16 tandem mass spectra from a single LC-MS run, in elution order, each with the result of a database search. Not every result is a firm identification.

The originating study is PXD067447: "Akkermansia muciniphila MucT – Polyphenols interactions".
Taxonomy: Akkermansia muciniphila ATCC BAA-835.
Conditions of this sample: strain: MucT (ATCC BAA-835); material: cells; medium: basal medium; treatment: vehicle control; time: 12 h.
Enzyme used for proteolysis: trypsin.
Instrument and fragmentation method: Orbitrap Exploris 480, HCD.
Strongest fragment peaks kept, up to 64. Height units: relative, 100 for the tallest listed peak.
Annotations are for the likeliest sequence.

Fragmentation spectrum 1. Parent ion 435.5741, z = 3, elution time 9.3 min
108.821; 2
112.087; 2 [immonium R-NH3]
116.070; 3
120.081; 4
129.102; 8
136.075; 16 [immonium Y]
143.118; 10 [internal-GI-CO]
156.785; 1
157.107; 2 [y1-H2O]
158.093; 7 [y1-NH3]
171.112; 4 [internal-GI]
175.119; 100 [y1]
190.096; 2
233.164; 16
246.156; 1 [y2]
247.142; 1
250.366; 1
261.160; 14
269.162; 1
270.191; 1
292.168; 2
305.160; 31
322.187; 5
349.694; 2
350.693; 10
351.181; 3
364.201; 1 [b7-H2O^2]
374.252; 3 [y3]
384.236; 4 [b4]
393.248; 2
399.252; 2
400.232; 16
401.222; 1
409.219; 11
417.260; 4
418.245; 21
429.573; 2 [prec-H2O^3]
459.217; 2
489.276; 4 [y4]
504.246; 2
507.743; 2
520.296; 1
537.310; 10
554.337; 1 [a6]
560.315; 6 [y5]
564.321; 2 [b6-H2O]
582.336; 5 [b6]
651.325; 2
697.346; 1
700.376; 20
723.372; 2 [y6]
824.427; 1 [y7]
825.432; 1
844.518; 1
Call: RGIGPTYADKAR (0.99)

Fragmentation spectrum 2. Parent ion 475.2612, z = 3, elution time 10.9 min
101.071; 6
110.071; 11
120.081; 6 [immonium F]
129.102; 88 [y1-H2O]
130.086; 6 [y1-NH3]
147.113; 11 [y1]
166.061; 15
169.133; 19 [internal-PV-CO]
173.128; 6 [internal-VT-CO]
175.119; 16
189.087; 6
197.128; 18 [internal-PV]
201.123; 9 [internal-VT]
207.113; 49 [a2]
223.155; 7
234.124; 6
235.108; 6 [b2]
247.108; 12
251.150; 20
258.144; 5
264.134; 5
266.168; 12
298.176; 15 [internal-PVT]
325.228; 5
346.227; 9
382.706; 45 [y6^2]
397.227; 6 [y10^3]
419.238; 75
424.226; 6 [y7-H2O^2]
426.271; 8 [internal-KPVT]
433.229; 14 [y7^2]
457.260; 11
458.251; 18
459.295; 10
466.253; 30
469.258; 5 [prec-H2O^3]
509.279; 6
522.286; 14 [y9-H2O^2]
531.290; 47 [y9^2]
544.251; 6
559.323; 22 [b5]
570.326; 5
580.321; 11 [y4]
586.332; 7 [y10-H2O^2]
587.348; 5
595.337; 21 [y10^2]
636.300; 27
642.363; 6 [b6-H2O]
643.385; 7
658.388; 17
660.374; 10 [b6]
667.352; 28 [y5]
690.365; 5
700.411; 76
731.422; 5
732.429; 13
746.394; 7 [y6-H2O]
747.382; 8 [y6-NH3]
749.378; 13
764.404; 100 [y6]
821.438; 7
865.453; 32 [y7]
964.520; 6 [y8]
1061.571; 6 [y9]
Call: SFKPVTPSNRYK (0.99)

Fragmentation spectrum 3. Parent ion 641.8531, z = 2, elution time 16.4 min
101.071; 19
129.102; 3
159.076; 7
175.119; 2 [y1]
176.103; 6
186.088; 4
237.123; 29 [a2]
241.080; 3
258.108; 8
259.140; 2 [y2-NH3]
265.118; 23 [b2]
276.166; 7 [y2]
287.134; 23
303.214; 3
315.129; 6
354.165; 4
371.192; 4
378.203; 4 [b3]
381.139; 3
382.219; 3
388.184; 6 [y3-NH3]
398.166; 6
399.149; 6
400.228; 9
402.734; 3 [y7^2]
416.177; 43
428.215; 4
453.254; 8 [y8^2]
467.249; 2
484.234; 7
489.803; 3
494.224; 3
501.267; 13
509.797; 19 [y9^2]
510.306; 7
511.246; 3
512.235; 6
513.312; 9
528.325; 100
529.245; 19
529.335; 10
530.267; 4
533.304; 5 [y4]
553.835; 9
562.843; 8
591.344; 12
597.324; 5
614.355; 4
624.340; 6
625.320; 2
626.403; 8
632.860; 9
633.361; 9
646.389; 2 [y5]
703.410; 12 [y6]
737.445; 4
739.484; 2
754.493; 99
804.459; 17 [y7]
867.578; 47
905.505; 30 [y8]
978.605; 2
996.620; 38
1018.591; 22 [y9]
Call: TYLTTGIKETR (0.99)
Apparently also in the isolation window: TGQEIILPQRK (2+, m/z 641.88): b2 159.076, b3 287.134, y2 303.214, b4 416.177, y4 528.325, y6 754.493, y7 867.578, y8 996.620

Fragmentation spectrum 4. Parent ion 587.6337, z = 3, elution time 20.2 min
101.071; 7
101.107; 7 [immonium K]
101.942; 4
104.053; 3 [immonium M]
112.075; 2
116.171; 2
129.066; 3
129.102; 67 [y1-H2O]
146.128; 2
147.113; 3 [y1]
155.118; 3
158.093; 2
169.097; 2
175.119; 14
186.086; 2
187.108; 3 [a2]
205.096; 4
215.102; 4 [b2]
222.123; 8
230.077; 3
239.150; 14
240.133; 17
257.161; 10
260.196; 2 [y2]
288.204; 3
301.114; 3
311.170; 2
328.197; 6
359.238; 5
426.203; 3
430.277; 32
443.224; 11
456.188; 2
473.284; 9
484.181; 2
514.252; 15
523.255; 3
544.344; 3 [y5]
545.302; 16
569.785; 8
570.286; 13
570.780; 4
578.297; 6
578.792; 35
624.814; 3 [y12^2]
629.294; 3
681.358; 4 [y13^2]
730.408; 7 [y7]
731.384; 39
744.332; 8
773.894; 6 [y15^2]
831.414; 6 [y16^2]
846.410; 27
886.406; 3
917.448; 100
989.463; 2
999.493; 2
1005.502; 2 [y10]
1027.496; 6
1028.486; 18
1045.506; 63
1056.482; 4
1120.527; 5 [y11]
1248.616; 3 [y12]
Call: VDNAIKDGSMGENAVLK (0.90)
Apparently also in the isolation window: KQADWDAALR (2+, m/z 587.30): y1 175.119, b2 257.161, y2 288.204, b3 328.197, y3 359.238, y4 430.277, b4 443.224, y5 545.302, y6 731.384, b6 744.332, y7 846.410, b8 886.406, y8 917.448, b9 999.493, y9 1045.506

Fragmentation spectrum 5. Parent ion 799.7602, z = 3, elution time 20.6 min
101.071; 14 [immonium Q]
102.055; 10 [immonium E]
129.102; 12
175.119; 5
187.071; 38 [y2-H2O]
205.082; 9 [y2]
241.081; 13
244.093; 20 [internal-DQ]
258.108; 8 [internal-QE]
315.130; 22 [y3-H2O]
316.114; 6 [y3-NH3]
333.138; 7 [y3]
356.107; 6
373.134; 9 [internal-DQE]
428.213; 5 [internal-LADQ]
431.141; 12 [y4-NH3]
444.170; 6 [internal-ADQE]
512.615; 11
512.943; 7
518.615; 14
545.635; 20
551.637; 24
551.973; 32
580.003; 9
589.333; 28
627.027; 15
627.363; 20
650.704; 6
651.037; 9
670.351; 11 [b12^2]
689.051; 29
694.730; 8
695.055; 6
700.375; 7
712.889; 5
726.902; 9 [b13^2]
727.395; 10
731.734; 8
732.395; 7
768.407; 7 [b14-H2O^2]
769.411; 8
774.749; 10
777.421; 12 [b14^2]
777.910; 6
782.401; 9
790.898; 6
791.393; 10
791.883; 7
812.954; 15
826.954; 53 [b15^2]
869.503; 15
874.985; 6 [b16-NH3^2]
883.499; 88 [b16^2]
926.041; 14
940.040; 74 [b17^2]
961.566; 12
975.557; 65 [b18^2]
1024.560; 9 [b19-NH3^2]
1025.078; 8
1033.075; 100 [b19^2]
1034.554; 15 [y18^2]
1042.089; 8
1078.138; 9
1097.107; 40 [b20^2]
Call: GSANMIRKRTSHITVILADQEG (0.90)

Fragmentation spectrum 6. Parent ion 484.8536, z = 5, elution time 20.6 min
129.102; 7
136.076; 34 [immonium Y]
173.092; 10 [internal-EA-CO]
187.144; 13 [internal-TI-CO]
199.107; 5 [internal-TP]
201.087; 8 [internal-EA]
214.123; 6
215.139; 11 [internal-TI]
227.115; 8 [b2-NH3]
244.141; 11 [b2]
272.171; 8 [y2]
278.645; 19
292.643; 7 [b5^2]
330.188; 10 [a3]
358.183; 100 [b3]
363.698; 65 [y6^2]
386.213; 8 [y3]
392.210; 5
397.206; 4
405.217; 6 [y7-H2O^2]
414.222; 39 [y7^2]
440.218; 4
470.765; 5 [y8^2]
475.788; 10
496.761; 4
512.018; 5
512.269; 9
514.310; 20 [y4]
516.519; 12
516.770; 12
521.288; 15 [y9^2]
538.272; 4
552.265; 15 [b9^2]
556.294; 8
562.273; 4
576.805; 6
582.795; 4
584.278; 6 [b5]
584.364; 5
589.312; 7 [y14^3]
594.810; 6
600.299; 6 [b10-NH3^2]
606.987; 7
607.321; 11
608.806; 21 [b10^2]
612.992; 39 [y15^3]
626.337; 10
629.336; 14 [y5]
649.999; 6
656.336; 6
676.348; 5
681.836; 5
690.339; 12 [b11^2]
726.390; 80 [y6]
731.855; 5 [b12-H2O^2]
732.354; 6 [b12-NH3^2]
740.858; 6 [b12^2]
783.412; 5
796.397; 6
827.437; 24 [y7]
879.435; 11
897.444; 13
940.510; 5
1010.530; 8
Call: SRNPEAYRELYTITPDKNPR (0.99)

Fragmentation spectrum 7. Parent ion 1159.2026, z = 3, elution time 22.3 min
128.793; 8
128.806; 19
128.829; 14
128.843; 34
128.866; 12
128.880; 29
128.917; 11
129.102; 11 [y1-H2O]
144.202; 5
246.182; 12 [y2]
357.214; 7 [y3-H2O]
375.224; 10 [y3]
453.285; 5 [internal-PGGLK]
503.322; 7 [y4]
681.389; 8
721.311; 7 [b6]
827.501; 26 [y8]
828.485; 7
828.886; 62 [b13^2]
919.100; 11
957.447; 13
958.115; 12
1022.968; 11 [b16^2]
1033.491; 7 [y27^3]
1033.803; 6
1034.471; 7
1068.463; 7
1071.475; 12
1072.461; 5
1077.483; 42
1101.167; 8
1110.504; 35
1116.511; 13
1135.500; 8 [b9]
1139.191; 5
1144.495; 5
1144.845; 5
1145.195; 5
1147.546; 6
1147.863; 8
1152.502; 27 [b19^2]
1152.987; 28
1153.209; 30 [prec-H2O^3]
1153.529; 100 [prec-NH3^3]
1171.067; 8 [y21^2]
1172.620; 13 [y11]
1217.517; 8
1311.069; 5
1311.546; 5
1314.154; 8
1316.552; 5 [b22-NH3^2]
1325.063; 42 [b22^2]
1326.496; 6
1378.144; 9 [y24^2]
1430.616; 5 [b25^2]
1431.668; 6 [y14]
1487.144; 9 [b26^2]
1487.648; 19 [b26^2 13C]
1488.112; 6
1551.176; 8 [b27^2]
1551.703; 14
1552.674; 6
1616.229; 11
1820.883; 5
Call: FTELDDEREHRLDQMESGDESEPGGLKEVK (0.90)

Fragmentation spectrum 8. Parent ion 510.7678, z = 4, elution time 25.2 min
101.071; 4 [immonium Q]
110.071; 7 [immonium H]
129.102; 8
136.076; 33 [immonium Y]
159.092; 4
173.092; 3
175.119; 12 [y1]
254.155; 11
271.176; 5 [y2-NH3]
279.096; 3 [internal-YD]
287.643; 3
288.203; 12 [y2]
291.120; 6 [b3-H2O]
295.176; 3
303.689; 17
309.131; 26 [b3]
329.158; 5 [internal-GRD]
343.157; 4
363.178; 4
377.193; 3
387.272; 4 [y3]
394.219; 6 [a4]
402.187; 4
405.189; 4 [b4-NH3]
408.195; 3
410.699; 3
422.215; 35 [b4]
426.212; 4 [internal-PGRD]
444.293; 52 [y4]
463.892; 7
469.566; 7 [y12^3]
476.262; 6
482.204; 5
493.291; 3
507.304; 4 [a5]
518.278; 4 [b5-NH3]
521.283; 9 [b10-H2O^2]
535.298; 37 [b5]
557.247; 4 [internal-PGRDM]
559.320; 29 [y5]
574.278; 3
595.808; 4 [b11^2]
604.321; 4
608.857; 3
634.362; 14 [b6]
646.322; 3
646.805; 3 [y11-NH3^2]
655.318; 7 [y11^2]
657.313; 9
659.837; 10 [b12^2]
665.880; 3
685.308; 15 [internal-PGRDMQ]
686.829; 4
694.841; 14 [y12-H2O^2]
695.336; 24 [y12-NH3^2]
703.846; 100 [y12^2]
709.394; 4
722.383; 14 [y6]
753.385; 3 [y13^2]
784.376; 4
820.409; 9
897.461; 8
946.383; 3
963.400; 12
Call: GNHIIVPGRDMQYDGVLR (0.99)

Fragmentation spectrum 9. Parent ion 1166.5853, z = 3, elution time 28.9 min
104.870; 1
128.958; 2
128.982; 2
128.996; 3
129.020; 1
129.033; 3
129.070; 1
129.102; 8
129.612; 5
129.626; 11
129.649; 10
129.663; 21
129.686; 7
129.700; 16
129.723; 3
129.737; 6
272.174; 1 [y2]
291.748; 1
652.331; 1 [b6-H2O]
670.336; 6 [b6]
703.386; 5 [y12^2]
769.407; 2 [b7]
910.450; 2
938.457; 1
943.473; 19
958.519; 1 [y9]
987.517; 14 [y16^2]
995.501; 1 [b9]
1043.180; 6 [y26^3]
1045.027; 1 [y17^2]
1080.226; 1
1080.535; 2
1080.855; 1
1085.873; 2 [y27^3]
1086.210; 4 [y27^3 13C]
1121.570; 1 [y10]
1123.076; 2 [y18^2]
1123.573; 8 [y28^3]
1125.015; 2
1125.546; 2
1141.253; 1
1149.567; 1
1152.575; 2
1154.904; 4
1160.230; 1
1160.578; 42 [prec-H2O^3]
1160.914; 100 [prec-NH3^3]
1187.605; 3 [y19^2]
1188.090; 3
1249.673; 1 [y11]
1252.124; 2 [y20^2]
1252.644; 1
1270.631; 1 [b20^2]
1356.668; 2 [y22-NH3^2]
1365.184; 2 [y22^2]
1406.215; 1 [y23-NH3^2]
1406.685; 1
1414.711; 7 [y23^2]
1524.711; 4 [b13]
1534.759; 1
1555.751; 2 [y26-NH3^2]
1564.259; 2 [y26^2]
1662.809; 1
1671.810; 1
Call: EIKPSDVPEEERDYYLERKYPSFGNLAPR (0.90)

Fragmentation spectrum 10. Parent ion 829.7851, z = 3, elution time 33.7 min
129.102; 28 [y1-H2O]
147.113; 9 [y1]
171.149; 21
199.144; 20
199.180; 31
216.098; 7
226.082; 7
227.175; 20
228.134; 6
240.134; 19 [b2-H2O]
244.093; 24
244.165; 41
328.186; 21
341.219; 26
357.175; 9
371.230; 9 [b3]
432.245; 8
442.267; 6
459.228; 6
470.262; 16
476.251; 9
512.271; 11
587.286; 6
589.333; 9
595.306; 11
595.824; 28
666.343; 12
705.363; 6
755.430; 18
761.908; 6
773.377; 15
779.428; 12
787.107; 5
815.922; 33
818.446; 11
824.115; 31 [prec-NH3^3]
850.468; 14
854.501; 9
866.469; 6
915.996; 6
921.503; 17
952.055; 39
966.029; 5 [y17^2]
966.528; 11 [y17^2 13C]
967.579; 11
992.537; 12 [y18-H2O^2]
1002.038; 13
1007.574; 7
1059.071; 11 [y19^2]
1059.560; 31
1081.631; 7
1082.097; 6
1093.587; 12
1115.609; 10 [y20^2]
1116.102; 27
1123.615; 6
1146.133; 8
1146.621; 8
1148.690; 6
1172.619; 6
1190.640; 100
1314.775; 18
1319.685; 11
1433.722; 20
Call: EKIDATVNELKEERDAVSSLLK (0.60)

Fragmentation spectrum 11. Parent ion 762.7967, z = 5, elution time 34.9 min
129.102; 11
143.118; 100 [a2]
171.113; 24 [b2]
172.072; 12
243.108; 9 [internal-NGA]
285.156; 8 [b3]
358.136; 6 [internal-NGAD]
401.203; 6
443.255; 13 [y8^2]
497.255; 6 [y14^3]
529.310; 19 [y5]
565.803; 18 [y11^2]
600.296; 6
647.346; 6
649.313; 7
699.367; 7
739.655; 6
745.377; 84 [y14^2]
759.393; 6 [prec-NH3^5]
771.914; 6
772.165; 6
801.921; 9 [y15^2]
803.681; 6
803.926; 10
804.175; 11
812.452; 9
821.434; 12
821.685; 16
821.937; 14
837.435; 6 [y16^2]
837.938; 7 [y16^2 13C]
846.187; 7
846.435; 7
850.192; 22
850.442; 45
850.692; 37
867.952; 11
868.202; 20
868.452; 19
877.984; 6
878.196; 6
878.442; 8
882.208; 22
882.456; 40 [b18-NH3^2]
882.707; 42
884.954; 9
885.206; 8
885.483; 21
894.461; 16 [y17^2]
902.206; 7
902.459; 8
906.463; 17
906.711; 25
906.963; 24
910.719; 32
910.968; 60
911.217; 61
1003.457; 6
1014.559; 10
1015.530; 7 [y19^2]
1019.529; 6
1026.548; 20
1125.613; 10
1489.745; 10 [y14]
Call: GINGADAQEALDRVGITVNKNAIPFDTGSPMKPSGIR (0.90)
Apparently also in the isolation window: ATDLVDVIVSGPDPK (2+, m/z 763.41): b4 401.203, y6 600.296, y7 699.367, y8 812.452, y10 1026.548, y11 1125.613

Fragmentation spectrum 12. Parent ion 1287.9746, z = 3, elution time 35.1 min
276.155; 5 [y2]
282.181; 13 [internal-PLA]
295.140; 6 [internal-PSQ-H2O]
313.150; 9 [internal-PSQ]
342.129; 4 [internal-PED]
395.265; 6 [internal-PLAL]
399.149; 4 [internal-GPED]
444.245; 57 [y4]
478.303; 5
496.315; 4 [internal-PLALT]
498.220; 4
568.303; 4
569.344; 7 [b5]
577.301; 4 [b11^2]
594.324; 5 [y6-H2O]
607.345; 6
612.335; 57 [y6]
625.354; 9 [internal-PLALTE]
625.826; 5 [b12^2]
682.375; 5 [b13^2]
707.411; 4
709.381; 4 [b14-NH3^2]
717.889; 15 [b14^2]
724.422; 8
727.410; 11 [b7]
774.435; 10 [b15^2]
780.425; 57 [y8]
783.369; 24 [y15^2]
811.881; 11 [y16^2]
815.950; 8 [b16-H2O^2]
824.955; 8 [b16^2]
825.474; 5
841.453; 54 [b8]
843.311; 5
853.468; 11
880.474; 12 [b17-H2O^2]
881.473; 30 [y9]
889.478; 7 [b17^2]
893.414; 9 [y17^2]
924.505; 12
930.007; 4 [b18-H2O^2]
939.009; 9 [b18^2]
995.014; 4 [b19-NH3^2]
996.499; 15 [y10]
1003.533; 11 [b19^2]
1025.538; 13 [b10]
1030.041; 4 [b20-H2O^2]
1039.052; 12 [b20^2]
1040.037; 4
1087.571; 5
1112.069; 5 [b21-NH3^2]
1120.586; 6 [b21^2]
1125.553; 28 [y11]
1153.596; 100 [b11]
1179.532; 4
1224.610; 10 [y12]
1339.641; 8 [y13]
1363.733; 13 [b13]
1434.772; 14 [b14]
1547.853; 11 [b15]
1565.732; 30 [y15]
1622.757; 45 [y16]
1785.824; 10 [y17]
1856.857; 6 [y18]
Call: ALRVESANPSQPLALTEVEAYGPEDVEDTPAPAPAEK (0.99)

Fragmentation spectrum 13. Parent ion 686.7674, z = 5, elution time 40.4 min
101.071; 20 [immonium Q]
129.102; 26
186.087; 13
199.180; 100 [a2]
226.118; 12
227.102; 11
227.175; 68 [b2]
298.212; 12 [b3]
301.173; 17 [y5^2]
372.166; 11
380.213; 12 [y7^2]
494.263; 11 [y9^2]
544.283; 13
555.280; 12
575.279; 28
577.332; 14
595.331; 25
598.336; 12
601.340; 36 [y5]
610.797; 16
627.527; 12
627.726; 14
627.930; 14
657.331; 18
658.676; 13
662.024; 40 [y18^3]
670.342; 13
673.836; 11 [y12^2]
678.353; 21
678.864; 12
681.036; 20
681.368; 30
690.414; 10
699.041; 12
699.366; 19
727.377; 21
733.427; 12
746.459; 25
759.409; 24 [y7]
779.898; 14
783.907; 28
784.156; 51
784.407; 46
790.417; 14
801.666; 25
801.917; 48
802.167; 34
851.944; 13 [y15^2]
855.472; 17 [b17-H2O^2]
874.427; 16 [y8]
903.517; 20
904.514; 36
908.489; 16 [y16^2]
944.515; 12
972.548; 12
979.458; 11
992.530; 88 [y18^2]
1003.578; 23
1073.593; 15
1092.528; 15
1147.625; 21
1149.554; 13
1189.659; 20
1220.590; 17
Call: IIAPEISGHDATLQPAIDKIMIDLDGTPNKSR (0.90)

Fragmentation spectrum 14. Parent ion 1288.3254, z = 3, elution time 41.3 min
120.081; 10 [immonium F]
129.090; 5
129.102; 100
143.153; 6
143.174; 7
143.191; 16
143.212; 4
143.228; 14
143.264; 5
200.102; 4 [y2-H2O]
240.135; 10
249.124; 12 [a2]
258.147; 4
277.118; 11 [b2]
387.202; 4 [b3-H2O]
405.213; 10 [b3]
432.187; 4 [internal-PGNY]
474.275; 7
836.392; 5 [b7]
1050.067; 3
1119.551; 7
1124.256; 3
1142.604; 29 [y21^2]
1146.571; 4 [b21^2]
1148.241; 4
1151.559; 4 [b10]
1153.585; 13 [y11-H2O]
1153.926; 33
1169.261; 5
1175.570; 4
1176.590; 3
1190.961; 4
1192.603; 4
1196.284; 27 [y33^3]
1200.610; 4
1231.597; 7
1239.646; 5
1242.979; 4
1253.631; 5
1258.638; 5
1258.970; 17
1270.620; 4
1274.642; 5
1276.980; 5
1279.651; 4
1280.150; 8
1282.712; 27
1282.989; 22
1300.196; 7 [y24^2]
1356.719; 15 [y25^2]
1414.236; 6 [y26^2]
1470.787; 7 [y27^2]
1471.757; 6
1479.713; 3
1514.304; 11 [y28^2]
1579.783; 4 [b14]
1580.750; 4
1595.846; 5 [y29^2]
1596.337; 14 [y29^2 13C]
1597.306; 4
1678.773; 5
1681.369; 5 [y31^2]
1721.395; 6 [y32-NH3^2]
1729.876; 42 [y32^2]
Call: FEKPGNYSIDLTVDGELASRVPFRVVQVQEEAAQA (0.90)

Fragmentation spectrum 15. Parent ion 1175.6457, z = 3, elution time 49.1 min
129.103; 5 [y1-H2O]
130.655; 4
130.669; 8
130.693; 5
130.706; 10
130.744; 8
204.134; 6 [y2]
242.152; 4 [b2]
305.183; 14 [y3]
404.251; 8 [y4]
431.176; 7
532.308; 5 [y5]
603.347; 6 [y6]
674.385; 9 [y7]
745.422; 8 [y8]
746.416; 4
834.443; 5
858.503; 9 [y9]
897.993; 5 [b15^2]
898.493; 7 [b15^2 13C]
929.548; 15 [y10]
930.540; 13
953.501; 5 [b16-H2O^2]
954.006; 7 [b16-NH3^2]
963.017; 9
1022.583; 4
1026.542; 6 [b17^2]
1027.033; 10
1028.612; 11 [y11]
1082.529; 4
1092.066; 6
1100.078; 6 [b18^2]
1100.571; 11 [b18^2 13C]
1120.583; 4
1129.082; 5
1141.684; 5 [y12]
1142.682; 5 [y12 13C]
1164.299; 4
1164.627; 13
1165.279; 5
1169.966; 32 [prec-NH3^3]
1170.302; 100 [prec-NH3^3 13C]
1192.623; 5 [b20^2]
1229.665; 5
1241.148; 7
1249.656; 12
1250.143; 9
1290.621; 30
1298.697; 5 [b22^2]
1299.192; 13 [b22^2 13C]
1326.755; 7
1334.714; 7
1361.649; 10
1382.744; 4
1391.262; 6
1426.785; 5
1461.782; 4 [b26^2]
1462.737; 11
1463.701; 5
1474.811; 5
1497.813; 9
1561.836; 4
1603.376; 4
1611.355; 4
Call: QLAELEQQKEREALKEQFGQLVALAAAQVTGK (0.90)

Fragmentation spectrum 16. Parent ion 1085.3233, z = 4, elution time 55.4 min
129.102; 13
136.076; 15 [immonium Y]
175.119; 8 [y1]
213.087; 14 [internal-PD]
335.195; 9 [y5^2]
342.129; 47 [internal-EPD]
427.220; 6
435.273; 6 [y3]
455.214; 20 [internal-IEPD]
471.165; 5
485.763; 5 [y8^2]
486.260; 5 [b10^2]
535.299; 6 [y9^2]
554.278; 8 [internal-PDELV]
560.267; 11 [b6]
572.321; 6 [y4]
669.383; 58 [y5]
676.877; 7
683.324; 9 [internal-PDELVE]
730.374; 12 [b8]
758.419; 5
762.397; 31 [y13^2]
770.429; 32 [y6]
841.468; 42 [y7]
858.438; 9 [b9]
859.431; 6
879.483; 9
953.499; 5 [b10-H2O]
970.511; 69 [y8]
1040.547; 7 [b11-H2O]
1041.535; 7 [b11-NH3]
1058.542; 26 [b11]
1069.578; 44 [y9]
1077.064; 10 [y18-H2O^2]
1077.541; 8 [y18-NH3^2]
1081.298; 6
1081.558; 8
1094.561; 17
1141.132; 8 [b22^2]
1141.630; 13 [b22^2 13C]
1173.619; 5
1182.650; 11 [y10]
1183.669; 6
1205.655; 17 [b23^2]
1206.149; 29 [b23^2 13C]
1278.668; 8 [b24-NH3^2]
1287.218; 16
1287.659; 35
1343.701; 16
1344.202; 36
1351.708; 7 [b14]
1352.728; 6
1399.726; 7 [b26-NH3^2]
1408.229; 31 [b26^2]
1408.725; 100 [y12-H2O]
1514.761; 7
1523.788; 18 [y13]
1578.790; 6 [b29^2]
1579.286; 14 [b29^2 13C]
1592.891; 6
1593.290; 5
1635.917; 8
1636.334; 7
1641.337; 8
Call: SATKGDGIQLSPPVIFSLERAIEYIEPDELVEATPHFIR (0.99)